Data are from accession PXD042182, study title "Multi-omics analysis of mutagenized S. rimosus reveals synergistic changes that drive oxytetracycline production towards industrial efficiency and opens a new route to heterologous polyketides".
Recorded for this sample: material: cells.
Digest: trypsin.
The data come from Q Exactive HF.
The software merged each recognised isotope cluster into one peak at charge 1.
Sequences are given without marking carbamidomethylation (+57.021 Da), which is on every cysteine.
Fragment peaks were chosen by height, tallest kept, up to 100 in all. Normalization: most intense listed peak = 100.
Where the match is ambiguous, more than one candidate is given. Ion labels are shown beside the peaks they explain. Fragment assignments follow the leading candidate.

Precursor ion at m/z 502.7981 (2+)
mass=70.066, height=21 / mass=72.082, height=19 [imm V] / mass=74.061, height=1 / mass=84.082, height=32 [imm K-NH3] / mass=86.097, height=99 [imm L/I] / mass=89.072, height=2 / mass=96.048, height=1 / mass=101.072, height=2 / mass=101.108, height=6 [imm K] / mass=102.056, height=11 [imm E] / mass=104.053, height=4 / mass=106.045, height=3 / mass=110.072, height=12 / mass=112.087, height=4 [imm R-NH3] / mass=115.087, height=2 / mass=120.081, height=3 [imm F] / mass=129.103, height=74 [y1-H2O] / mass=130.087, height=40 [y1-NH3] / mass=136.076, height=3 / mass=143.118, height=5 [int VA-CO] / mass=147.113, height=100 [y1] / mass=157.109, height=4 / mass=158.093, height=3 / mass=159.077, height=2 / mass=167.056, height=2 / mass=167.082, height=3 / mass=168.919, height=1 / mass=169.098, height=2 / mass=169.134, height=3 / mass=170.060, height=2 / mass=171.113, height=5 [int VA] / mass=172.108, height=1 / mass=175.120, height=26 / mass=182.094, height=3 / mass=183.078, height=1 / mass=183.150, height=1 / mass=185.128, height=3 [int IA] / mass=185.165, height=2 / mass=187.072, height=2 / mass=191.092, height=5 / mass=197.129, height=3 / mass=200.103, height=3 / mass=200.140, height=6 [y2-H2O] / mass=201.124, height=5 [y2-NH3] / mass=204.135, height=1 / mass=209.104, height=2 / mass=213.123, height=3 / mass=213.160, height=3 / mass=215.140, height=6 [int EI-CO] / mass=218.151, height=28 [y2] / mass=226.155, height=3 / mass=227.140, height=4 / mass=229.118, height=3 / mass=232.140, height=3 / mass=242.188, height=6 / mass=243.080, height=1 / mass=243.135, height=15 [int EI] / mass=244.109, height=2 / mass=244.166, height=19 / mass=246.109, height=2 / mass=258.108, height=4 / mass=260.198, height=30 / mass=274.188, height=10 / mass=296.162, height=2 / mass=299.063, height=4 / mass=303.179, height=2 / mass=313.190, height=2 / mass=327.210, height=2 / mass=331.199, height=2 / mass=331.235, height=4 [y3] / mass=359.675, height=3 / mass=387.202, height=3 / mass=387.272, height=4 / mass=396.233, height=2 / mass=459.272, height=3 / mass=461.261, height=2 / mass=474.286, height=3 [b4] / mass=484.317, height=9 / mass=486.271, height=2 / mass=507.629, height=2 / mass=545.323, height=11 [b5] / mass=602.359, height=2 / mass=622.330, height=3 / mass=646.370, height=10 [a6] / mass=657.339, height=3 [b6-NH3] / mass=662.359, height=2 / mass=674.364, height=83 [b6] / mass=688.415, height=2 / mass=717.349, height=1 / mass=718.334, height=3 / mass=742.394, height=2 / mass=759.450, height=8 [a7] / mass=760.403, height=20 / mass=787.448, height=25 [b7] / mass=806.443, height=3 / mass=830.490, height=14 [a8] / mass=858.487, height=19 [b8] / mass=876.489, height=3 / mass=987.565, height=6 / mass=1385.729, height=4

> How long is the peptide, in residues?
Length: 9 residues.

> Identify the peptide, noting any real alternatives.
RVAFAEIAK - almost certain, 99%

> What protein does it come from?
Ribosome maturation factor RimP (rimP, A0ABY3YY23), residues 140 to 148.

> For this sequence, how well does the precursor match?
The calculated m/z is 502.7980, so the error is +0.2 ppm.

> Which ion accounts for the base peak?
The peak at m/z 147.113 is assigned to y1, which represents the last residue (K), charge 1+.

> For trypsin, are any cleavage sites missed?
It contains 1, located after R1.